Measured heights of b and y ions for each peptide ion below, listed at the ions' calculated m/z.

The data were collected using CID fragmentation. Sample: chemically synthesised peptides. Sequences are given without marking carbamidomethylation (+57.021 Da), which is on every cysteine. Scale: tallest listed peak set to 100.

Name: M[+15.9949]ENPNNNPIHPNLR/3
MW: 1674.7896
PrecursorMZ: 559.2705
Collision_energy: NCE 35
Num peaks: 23
175.119 3 y1
277.085 16 b2
288.203 1 y2
318.682 7 y5(2+)
375.224 2 y6(2+)
391.128 19 b3
402.246 1 y3
423.751 20 y7(2+)
480.772 11 y8(2+)
488.181 1 b4
499.299 18 y4
537.794 57 y9(2+)
589.256 4 b10(2+)
594.815 3 y10(2+)
636.358 15 y5
637.783 5 b11(2+)
643.342 100 y11(2+)
700.363 52 y12(2+)
716.267 2 b6
749.442 1 y6
764.884 8 y13(2+)
830.310 5 b7
846.494 5 y7

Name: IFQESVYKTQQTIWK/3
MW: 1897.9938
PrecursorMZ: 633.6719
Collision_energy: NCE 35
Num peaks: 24
261.160 12 b2
333.192 2 y2
389.218 4 b3
452.748 1 y7(2+)
516.795 4 y8(2+)
518.261 5 b4
547.324 17 y4
548.787 1 b9(2+)
598.327 14 y9(2+)
605.293 7 b5
612.817 2 b10(2+)
647.861 6 y10(2+)
675.382 3 y5
676.846 2 b11(2+)
691.377 19 y11(2+)
704.361 2 b6
755.899 45 y12(2+)
783.912 2 b13(2+)
803.441 2 y6
819.928 100 y13(2+)
867.425 3 b7
876.951 1 b14(2+)
893.462 36 y14(2+)
904.489 4 y7

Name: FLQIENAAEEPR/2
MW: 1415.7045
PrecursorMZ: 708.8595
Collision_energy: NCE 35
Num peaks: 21
261.160 13 b2
272.172 79 y2
389.218 60 b3
401.214 90 y3
502.302 30 b4
530.257 50 y4
578.783 84 y10(2+)
601.294 70 y5
631.345 40 b5
635.325 10 y11(2+)
672.331 25 y6
745.388 11 b6
786.374 78 y7
816.425 34 b7
887.462 24 b8
915.417 100 y8
1016.505 71 b9
1028.501 82 y9
1145.547 72 b10
1156.559 24 y10
1242.600 3 b11

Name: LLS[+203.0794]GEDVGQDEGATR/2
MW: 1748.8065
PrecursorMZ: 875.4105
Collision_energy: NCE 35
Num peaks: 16
276.167 5 y2
347.204 3 y3
404.225 13 y4
533.268 17 y5
617.271 5 y12(2+)
648.295 22 y6
762.326 3 y13(2+)
776.353 16 y7
818.378 2 b6
833.375 100 y8
932.443 32 y9
1047.470 27 y10
1176.513 6 y11
1217.553 3 b10
1233.534 15 y12
1346.596 2 b11

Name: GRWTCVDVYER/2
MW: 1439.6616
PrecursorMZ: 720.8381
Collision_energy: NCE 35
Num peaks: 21
214.130 2 b2
304.162 1 y2
400.209 2 b3
467.225 6 y3
487.729 1 b8(2+)
501.257 2 b4
566.293 87 y4
614.277 1 y9(2+)
633.782 2 b10(2+)
661.287 3 b5
681.320 12 y5
692.327 3 y10(2+)
760.356 4 b6
780.389 6 y6
875.383 100 b7
940.419 12 y7
974.451 16 b8
1041.467 12 y8
1137.515 9 b9
1227.546 18 y9
1266.557 32 b10

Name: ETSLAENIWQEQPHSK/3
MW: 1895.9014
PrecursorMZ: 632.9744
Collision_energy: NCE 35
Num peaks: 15
298.661 2 y5(2+)
427.212 3 y7(2+)
468.257 5 y4
502.251 2 b5
520.251 10 y8(2+)
576.793 4 y9(2+)
596.315 3 y5
698.336 69 y11(2+)
725.358 7 y6
733.855 100 y12(2+)
790.397 11 y13(2+)
833.913 25 y14(2+)
853.416 1 y7
875.905 1 b15(2+)
1039.496 2 y8

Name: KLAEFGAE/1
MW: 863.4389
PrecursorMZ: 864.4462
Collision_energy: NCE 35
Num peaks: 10
276.119 4 y3
313.223 4 b3
423.187 13 y4
442.266 20 b4
552.230 8 y5
589.334 39 b5
623.267 9 y6
646.356 22 b6
717.393 100 b7
736.351 11 y7